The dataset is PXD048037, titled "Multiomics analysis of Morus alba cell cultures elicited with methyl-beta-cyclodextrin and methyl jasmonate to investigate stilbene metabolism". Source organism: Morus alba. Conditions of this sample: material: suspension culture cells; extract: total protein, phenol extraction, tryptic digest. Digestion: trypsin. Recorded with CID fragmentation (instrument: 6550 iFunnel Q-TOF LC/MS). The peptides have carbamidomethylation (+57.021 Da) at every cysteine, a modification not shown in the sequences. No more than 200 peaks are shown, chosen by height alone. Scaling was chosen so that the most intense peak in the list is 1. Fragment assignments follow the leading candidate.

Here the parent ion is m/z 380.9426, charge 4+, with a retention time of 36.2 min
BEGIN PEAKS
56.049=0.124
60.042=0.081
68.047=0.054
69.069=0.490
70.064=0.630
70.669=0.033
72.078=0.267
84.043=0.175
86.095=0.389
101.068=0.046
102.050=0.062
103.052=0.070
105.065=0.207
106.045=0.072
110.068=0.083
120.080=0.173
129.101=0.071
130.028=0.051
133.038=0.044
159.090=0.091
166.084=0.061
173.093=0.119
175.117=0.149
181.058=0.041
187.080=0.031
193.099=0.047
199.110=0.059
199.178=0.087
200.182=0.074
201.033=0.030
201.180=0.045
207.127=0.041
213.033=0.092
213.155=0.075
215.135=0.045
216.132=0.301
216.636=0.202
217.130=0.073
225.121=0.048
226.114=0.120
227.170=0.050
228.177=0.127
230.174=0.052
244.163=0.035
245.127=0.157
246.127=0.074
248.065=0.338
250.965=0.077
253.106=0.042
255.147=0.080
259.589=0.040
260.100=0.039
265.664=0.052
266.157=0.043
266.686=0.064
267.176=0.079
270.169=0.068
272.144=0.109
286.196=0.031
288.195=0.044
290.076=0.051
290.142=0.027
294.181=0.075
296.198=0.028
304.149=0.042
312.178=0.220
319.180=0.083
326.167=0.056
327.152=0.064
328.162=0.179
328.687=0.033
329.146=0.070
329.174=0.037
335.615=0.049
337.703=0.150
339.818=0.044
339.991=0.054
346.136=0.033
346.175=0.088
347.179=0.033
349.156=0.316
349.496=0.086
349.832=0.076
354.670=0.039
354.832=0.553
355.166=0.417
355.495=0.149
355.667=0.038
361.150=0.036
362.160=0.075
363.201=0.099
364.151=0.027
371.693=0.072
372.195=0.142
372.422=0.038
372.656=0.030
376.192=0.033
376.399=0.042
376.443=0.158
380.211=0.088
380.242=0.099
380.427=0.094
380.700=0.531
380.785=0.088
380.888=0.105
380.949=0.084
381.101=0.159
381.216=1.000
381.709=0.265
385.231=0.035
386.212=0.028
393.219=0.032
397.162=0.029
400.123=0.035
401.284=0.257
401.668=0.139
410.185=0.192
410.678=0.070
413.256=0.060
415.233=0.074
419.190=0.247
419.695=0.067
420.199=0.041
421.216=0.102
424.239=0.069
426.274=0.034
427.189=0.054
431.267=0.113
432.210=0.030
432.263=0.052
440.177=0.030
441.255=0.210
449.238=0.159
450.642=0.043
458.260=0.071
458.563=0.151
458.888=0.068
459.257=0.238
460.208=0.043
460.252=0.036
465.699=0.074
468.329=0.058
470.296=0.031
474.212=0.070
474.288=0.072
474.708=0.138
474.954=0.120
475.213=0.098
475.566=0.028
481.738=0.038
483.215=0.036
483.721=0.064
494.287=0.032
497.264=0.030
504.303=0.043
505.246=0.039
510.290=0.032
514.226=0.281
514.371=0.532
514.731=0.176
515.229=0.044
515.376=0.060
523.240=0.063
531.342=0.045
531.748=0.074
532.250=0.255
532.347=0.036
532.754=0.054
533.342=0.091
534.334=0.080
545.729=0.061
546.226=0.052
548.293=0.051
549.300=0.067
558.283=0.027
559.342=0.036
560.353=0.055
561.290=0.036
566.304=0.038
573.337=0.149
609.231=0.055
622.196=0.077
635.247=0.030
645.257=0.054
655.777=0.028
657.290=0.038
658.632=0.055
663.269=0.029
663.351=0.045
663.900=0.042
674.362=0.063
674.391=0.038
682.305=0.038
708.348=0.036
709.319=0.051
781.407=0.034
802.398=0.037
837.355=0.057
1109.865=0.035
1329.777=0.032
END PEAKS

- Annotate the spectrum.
  y1 (175.12), y2 (312.18), y3 (449.24), y3²⁺ (225.12), y4 (548.29), y5²⁺ (354.67), y6²⁺ (419.19), y7²⁺ (483.22), y8²⁺ (531.75), y8³⁺ (354.83), y11³⁺ (458.56), b2 (245.13), b3 (346.18), b4 (459.26), y3-NH3 (432.21), y6-H2O²⁺ (410.19), y6-NH3²⁺ (410.68), y7-H2O²⁺ (474.21), y7-NH3²⁺ (474.71), y8-NH3²⁺ (523.24), b3-H2O (328.16), b4-H2O (441.26), a2 (217.13), precursor-H2O⁴⁺ (376.44), int CVH (397.16), imm. P (70.06), imm. V (72.08), imm. E-H2O (84.04), imm. L/I (86.10), imm. H (110.07), imm. F (120.08), b3 iso1 (347.18), y8³⁺ iso1 (355.17), y6²⁺ iso1 (419.70), y6²⁺ iso2 (420.20), y7-NH3²⁺ iso1 (475.21)

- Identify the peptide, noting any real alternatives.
  FPTIPQECVHHR [99%]

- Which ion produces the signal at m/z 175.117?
  For m/z 175.117, the assignment is y1: the last residue (R), charge 1+.